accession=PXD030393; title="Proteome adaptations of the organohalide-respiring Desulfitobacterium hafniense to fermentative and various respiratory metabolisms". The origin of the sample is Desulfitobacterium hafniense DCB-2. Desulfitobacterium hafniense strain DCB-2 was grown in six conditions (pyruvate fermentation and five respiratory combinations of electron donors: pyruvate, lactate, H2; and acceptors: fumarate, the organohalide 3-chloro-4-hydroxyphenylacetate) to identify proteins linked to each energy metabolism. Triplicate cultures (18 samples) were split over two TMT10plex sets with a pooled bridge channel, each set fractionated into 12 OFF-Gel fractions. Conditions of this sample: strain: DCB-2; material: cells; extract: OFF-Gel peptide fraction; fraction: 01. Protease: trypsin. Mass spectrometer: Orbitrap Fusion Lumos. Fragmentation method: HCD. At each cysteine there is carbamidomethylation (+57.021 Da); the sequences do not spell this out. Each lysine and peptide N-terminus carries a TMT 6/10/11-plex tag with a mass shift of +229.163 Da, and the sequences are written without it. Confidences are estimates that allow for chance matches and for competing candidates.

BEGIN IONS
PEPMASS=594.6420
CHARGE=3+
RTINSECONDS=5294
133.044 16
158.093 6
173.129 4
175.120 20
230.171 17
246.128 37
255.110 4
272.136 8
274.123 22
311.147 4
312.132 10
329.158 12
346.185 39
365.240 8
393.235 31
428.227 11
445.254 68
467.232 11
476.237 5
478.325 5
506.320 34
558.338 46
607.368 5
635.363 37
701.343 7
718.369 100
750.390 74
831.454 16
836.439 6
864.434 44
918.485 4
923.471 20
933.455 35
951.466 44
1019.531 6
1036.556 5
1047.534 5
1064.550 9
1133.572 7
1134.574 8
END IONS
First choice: YLEDNSLCIVGNR, probability 99%
Mods: only the fixed ones
Calculated monoisotopic mass: 1780.8981 Da
Mass error: +3.4 ppm
Share of listed intensity explained: 92%
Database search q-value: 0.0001
Organism: Desulfitobacterium hafniense
Identified fragments: 133.044 = C(cam) immonium | 158.093 = y1-NH3+ | 175.120 = y1+ | 230.171 = intact tag | 246.128 = LC-CO internal | 272.136 = y2-NH3+ | 274.123 = LC internal | 329.158 = y3-NH3+ | 346.185 = y3+ | 365.240 = a1+ | 393.235 = b1+ | 428.227 = y4-NH3+ | 445.254 = y4+ | 478.325 = a2+ | 506.320 = b2+ | 558.338 = y5+ | 607.368 = a3+ | 635.363 = b3+ | 701.343 = y6-NH3+ | 718.369 = y6+ | 750.390 = b4+ | 831.454 = y7+ | 836.439 = a5+ | 864.434 = b5+ | 918.485 = y8+ | 923.471 = a6+ | 933.455 = b6-H2O+ | 951.466 = b6+ | 1036.556 = a7+ | 1064.550 = b7+